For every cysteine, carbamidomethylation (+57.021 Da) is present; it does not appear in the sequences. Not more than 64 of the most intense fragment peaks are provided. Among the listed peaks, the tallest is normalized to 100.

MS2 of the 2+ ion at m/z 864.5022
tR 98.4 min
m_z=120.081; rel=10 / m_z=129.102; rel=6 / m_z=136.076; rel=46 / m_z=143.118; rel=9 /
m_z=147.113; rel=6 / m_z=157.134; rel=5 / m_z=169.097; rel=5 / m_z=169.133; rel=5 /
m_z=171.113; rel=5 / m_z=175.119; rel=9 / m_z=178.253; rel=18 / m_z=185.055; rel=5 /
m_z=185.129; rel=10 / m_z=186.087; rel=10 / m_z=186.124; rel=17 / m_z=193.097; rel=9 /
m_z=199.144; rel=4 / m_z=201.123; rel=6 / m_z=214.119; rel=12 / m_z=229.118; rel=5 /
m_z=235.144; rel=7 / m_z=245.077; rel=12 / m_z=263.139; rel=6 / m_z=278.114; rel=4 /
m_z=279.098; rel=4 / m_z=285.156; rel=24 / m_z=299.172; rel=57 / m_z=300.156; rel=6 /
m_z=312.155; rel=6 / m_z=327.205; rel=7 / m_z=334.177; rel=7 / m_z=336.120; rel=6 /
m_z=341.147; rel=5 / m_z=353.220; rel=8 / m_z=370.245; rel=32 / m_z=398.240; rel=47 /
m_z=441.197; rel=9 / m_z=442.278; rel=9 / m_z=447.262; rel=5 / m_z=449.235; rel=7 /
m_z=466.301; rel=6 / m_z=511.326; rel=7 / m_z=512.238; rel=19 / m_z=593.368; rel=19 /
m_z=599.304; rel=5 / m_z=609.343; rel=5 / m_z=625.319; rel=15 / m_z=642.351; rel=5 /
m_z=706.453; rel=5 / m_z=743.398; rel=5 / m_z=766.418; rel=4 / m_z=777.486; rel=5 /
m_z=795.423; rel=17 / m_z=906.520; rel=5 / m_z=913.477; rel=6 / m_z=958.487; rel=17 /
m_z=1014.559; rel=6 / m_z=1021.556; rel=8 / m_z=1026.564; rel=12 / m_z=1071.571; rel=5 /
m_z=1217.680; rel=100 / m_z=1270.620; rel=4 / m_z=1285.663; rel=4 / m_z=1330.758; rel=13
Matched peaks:
147.113: y1+
593.368: y4+
706.453: y5+
777.486: y6+
906.520: y7+
1021.556: y8+
1217.680: y10+
609.343: y10++
1330.758: y11+
185.129: b2+
299.172: b3+
398.240: b4+
511.326: b5+
129.102: y1-H2O+
157.134: a2+
370.245: a4+
186.087: internal AN
186.124: internal NV-CO
214.119: internal NV
245.077: internal DE
285.156: internal ANV
312.155: internal PVD
327.205: internal NVI
334.177: internal K(+42.01)Y
441.197: internal PVDE
447.262: internal IK(+42.01)Y
512.238: internal PVDEA
625.319: internal PVDEAI
136.076: immonium Y
143.118: immonium K(ac)
Peptide call: IANVIPVDEAIK(+42.01)YIK
Est. probability: 85%
Molecular formula: C81H134N18O23 | Precursor error: +1.7 ppm | Explained intensity: 69% | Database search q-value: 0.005 | Species: Moorella thermoacetica | Precursor neutral mass: 1726.990 Da

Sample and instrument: Organism of origin: Moorella thermoacetica ATCC 39073. Experimental condition: strain: ATCC 39073. Proteolytic enzyme: trypsin. Instrument: Orbitrap Fusion Lumos (fragmentation by HCD).